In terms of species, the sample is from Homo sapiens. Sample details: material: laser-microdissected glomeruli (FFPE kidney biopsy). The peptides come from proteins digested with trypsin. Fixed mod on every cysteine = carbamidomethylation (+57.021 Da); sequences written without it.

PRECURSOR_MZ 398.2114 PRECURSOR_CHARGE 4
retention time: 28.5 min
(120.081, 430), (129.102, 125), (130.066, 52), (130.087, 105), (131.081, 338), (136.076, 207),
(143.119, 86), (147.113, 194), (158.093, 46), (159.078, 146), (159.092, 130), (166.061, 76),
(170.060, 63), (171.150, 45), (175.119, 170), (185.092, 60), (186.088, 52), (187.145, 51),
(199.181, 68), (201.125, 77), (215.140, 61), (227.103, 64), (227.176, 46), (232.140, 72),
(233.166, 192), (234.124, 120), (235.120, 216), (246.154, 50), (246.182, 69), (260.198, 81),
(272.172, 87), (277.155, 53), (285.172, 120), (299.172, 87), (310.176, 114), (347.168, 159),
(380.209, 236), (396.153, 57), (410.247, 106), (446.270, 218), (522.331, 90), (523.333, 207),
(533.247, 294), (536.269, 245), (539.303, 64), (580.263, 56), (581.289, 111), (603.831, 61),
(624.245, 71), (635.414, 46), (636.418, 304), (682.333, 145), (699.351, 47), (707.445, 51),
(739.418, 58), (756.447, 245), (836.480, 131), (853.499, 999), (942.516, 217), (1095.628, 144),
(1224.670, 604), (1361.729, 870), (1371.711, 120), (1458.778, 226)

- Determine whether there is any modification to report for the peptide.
  No modification to report.

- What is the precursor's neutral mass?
  That works out to 1588.816 Da: (m/z − 1.00728) × 4.

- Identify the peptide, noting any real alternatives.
  MPHEELPSLQRPR 0.99

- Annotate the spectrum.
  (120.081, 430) ?, (129.102, 125) ?, (130.066, 52) ?, (130.087, 105) ?, (131.081, 338) ?, (136.076, 207) ?,
(143.119, 86) ?, (147.113, 194) ?, (158.093, 46) y(1)-NH3, (159.078, 146) ?, (159.092, 130) ?, (166.061, 76) ?,
(170.060, 63) ?, (171.150, 45) ?, (175.119, 170) y(1), (185.092, 60) ?, (186.088, 52) ?, (187.145, 51) ?,
(199.181, 68) ?, (201.125, 77) ?, (215.140, 61) ?, (227.103, 64) ?, (227.176, 46) ?, (232.140, 72) ?,
(233.166, 192) ?, (234.124, 120) ?, (235.120, 216) ?, (246.154, 50) ?, (246.182, 69) ?, (260.198, 81) ?,
(272.172, 87) y(2), (277.155, 53) ?, (285.172, 120) y(7) 3+, (299.172, 87) ?, (310.176, 114) ?, (347.168, 159) ?,
(380.209, 236) ?, (396.153, 57) int(HEE), (410.247, 106) ?, (446.270, 218) ?, (522.331, 90) ?, (523.333, 207) ?,
(533.247, 294) ?, (536.269, 245) ?, (539.303, 64) y(4)-NH3, (580.263, 56) ?, (581.289, 111) ?, (603.831, 61) y(10)-H2O 2+,
(624.245, 71) b(5), (635.414, 46) ?, (636.418, 304) ?, (682.333, 145) ?, (699.351, 47) b(12)-H2O 2+, (707.445, 51) ?,
(739.418, 58) y(6)-NH3, (756.447, 245) y(6), (836.480, 131) y(7)-NH3, (853.499, 999) y(7), (942.516, 217) ?, (1095.628, 144) y(9),
(1224.670, 604) y(10), (1361.729, 870) y(11), (1371.711, 120) ?, (1458.778, 226) y(12)

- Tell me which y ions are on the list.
  y1, y2, y6, y7, y9, y10, y11 and y12.